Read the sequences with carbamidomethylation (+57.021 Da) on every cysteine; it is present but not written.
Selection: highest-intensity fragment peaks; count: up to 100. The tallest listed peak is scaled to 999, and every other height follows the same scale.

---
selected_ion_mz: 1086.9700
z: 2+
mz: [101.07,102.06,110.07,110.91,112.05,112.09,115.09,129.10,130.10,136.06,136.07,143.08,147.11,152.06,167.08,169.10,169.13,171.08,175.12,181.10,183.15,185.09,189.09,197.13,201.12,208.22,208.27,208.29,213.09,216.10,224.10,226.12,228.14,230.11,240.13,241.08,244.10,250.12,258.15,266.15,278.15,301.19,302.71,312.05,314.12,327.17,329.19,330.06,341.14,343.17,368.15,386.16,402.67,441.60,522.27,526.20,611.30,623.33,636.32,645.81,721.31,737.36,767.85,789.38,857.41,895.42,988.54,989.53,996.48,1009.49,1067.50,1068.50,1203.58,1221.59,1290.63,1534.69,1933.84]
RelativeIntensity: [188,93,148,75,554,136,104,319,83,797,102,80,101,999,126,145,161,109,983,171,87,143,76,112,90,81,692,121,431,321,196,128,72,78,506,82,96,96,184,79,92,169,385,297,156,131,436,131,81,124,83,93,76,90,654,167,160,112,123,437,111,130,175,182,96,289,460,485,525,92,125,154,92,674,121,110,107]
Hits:
1. LSGAPDPM(+15.99)S(+79.97)PGATSATNPSYR (99%)
Formula: C87H138N25O36PS
Monoisotopic mass: 2171.9195 Da
Matched intensity: 36%
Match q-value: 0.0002
Protein match: Sucrose transporter (NCU09321, Q7SDF0)
Position in protein: 417-437
Measured neutral mass: 2171.925 Da
Peak assignments:
- 175.12: y1
- 522.27: y4
- 636.32: y5
- 737.36: y6
- 895.42: y8
- 996.48: y9
- 1067.50: y10
- 1221.59: y12
- 611.30: y12²⁺
- 201.12: b2
- 258.15: b3
- 1203.58: y12-H2O
- 1290.63: y13-H3PO4
- 645.81: y13-H3PO4²⁺
- 1534.69: y15-H3PO4
- 767.85: y15-H3PO4²⁺
- 240.13: b3-H2O
- 216.10: internal SGA
- 226.12: internal GAP
- 230.11: internal GAT
- 112.09: imm(R-NH3)
- 136.07: imm(Y)

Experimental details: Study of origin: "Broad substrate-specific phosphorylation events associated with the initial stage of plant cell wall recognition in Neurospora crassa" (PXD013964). The origin of the sample is Neurospora crassa. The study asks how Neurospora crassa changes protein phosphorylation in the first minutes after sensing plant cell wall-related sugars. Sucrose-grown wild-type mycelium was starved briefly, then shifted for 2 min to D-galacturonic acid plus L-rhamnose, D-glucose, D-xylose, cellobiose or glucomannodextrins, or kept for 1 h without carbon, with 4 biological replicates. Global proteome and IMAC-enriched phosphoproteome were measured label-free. Recorded for this sample: strain: FGSC 2489; genotype: wild type; medium: Vogel's salts, pre-grown on 2% sucrose; treatment: cellobiose; dose: 0.5%; time: 2 minute; extract: IMAC phosphopeptide enrichment. Protein cleavage by trypsin. The instrument was Q Exactive.